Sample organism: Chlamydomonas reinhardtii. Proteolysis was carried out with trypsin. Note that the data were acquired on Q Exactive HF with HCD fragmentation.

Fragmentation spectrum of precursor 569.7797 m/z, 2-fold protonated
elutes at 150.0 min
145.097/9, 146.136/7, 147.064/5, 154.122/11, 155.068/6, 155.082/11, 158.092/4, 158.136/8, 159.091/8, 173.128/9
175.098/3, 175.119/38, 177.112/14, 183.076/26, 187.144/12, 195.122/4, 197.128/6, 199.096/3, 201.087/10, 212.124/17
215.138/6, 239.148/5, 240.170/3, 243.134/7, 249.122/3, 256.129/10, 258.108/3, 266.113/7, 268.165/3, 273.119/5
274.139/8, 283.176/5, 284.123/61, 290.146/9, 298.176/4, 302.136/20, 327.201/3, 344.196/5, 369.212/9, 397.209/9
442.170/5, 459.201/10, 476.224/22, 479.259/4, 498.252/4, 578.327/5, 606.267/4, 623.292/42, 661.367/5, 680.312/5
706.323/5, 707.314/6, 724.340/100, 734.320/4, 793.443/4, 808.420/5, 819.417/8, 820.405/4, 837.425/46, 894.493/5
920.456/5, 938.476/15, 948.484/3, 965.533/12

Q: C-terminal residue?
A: Arginine (R)

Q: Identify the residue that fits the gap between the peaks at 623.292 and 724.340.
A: Peak-to-peak difference 101.048; matches threonine (T), residue mass 101.048.

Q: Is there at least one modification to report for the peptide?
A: Yes, the following: acetylation on the N-terminus.

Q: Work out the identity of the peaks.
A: 175.119 y1 +R | 290.146 y2 +D | 476.224 y3 +W | 623.292 y4 +F | 724.340 y5 +T | 837.425 y6 +L | 938.476 y7 +T | 201.087 b2 +(ac)-SA | 302.136 b3 +T | 158.092 y1-NH3 | 273.119 y2-NH3 | 459.201 y3-NH3 | 606.267 y4-NH3 | 706.323 y5-H2O | 707.314 y5-NH3 | 819.417 y6-H2O | 820.405 y6-NH3 | 920.456 y7-H2O | 183.076 b2-H2O | 284.123 b3-H2O | 397.209 b4-H2O | 498.252 b5-H2O | 274.139 a3 | 187.144 internal-TL-CO | 197.128 internal-TL-H2O | 215.138 internal-TL | 249.122 internal-TF | 159.091 imm. W

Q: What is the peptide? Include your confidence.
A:
#1 (ac)-SATLTFWDR	99%

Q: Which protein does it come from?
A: glutamate--tRNA ligase (CHLRE_11g467547v5, A8JF35), residues 2 to 10.

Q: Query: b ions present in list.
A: b2 and b3.

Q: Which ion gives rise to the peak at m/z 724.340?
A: Peak at m/z 724.340, assigned y5: the last 5 residues (TFWDR), charge 1+.

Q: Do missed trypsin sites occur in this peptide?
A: No missed sites.